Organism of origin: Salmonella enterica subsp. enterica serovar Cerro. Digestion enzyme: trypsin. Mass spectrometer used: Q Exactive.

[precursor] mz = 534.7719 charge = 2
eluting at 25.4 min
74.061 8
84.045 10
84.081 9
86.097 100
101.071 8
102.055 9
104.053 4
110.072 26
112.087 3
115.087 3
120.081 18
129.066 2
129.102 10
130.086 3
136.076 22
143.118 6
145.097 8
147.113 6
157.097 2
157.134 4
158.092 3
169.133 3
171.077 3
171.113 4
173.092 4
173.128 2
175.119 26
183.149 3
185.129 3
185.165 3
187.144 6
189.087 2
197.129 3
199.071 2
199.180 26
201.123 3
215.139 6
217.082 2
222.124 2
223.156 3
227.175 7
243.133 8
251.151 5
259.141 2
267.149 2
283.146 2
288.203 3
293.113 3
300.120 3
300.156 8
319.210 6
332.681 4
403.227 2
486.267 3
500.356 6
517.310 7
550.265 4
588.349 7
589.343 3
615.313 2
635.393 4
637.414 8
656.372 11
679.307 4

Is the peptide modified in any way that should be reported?
Yes. Modification list: oxidation on M5.

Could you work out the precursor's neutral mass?
Computed: 1067.529 Da. Method: (m/z − 1.00728) × 2.

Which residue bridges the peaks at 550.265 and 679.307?
Here the gap is 129.042, a match for glutamate (E) with its residue mass of 129.043.

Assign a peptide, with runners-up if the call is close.
LLYEM(+15.99)IDR (prob. 98%)

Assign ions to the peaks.
ion	m/z
L/I immonium	86.097
y1	175.119
a2	199.180
Y immonium	136.076
E-H2O immonium	84.045
E immonium	102.055
b2	227.175
M immonium	104.053
y5	679.307
y4	550.265
R-NH3 immonium	112.087
y1-NH3	158.092
int YE	293.113
y4-CH4SO	486.267
y5-CH4SO	615.313
y3	403.227

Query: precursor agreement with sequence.
Expected m/z 534.7733; deviation -2.7 ppm.

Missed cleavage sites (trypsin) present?
No.